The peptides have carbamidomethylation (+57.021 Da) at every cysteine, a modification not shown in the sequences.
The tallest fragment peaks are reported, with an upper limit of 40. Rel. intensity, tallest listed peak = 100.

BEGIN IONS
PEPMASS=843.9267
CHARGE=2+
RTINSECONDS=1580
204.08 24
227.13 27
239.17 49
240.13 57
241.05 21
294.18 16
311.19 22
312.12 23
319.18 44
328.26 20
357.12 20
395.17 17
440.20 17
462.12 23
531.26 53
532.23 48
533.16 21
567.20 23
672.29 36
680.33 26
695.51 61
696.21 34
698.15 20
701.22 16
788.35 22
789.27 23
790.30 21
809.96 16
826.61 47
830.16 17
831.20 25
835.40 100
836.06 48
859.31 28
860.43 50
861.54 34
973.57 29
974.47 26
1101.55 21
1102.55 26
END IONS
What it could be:
1. QEAEEQIASGIPMKR, 0.90
Error: -1.1 ppm
Explained intensity: 29%
Assignments: prec-18^2+ 835.40, b2-18 240.13, y4 531.26, y8 859.31, b3-17 312.12, y7 788.35, b3-18 311.19, b6-17 698.15, b4-18 440.20, y6 701.22

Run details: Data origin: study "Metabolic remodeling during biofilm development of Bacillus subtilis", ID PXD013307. The sample originates from Bacillus subtilis subsp. subtilis NCIB 3610 = ATCC 6051 = DSM 10. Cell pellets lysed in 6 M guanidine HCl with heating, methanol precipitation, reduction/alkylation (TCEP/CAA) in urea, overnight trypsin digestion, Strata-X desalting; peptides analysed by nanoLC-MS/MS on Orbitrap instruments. Sample details: strain: NCIB 3610; material: pellicle biofilm cells; time: 28 h. Digestion enzyme: trypsin. Fragmentation: HCD. Expect fragment mass errors of up to 0.5 m/z.